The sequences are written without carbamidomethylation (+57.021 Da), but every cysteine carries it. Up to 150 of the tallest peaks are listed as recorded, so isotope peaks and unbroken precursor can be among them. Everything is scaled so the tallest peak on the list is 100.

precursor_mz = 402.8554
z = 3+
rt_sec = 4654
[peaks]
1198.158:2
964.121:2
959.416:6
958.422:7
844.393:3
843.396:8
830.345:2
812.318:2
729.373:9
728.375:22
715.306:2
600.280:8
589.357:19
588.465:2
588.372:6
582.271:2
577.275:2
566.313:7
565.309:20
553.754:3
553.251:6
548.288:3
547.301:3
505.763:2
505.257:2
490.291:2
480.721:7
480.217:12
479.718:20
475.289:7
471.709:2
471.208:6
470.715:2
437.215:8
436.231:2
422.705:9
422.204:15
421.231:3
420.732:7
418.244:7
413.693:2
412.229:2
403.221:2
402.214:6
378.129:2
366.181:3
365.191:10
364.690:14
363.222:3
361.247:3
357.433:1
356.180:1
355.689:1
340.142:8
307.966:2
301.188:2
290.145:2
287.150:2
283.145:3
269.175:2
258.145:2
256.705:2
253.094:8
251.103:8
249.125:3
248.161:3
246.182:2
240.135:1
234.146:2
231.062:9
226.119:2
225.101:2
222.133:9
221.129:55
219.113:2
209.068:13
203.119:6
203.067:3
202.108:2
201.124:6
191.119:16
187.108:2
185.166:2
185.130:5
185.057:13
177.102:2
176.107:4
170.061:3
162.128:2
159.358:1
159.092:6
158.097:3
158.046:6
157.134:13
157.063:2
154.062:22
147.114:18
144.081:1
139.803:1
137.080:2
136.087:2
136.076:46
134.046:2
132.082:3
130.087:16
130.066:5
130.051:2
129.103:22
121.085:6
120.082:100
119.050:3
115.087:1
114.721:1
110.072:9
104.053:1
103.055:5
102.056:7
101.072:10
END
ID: TFN(deam)DYFRDK (almost certain, 99%)
PTMs: deamidation on N3; From protein: Alpha-mannosidase 2 (MAN2A1, Q16706); Taxon: Homo sapiens; Neutral mass: 1205.544 Da
Annotation:
immonium F	120.082
immonium F M+1	121.085
y1-H2O	129.103
y1-NH3	130.087
immonium Y	136.076
immonium Y M+1	137.080
y1	147.114
internal N(deam)D-CO	203.067
a2	221.129
a2 M+1	222.133
internal N(deam)D	231.062
b2	249.125
y5-H2O²⁺	355.689
y5-NH3²⁺	356.180
y5²⁺	364.690
y5²⁺ M+1	365.191
internal FN(deam)D	378.129
y6-NH3²⁺	413.693
y3	418.244
y6²⁺	422.204
y6²⁺ M+1	422.705
y7-H2O²⁺	470.715
y7-NH3²⁺	471.208
y7-NH3²⁺ M+1	471.709
y7²⁺	479.718
y7²⁺ M+1	480.217
y7²⁺ M+2	480.721
y4-H2O	547.301
y4-NH3	548.288
y8²⁺	553.251
y8²⁺ M+1	553.754
y4	565.309
y4 M+1	566.313
internal DYFR	582.271
y5	728.375
y5 M+1	729.373
y6	843.396
y6 M+1	844.393
y7	958.422

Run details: Taxonomy: Homo sapiens. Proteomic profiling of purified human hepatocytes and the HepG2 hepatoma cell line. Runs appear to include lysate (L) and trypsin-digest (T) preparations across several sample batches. The sample: method: Q Exactive, LC-MS/MS. Digestion was done with trypsin. Fragmentation used: HCD.